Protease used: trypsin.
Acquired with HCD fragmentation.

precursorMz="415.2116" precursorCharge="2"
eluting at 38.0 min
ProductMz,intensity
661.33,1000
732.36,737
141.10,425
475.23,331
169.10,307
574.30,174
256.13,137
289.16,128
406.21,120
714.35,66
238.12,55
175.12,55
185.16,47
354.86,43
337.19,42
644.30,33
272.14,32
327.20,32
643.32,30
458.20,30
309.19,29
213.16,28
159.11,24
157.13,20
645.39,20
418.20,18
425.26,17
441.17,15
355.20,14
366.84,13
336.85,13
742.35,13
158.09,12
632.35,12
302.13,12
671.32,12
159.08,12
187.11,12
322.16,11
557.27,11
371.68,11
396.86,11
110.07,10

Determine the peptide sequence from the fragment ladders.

The neutral mass is 828.409 Da for the 2+ precursor at m/z 415.2116.

Starting from water plus a proton (19.018), the y series reads from the C-terminus:
y1 175.12: +156.10 = R
y2 289.16: +114.04 = N
y3 418.20: +129.04 = E
y4 475.23: +57.03 = G
y5 574.30: +99.07 = V
y6 661.33: +87.03 = S
y7 732.36: +71.03 = A
The gap from the last y ion to the whole peptide (MH+) is 97.06, which corresponds to P

b series, N-terminal residue first, counted from a proton (1.007):
b2 169.10: +168.09 = a gap that could be A + P
b3 256.13: +87.03 = S
b4 355.20: +99.07 = V

With a calculated mass of 828.409 Da, PASVGENR is the matched peptide.

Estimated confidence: 0.99
Peak assignments: 141.10 -> a2+, 158.09 -> y1-NH3+, 159.08 -> internal AS, 159.11 -> internal SV-CO, 169.10 -> b2+, 175.12 -> y1+, 187.11 -> internal SV, 238.12 -> y4++, 256.13 -> b3+, 272.14 -> y2-NH3+, 289.16 -> y2+, 322.16 -> y6-H2O++, 327.20 -> a4+, 337.19 -> b4-H2O+, 355.20 -> b4+, 406.21 -> parent-H2O++, 418.20 -> y3+, 458.20 -> y4-NH3+, 475.23 -> y4+, 557.27 -> y5-NH3+, 574.30 -> y5+, 643.32 -> y6-H2O+, 644.30 -> y6-NH3+, 661.33 -> y6+, 714.35 -> y7-H2O+, 732.36 -> y7+